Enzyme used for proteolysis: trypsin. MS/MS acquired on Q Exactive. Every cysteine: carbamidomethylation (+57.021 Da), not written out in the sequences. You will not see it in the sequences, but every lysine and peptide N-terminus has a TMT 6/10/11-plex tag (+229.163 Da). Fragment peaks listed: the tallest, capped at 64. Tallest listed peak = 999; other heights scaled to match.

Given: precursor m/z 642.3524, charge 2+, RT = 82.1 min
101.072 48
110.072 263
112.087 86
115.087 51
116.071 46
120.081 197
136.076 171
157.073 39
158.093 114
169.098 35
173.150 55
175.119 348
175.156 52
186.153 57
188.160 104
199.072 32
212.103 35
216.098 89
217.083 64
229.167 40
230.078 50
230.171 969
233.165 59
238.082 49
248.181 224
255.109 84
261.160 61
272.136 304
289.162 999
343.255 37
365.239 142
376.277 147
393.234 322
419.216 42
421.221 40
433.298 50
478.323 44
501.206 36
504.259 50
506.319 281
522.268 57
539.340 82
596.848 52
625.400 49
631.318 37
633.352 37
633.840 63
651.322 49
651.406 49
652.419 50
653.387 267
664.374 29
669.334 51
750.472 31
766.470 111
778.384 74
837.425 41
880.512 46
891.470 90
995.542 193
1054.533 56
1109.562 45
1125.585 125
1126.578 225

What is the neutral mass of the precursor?
1282.690 Da, the result of (m/z minus 1.00728) times 2.

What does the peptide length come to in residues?
Peptide length = 8 residues.

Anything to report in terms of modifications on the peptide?
No, there is none to report.

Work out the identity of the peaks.
* 175.119 = y1 +R
* 289.162 = y2 +N
* 631.318 = y5 +LND
* 778.384 = y6 +F
* 891.470 = y7 +L
* 393.234 = b1 +Y
* 506.319 = b2 +L
* 653.387 = b3 +F
* 766.470 = b4 +L
* 880.512 = b5 +N
* 995.542 = b6 +D
* 158.093 = y1-NH3
* 272.136 = y2-NH3
* 501.206 = y4-NH3
* 365.239 = a1
* 478.323 = a2
* 633.352 = prec-H2O++
* 633.840 = prec-NH3++
* 230.078 = int(ND)
* 233.165 = int(LF-CO)
* 261.160 = int(LF)
* 112.087 = imm(R-NH3)
* 120.081 = imm(F)
* 136.076 = imm(Y)
* 230.171 = intact tag

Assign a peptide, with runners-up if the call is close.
{"YLFLNDNR": "99%"}

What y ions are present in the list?
y1, y2, y5, y6 and y7.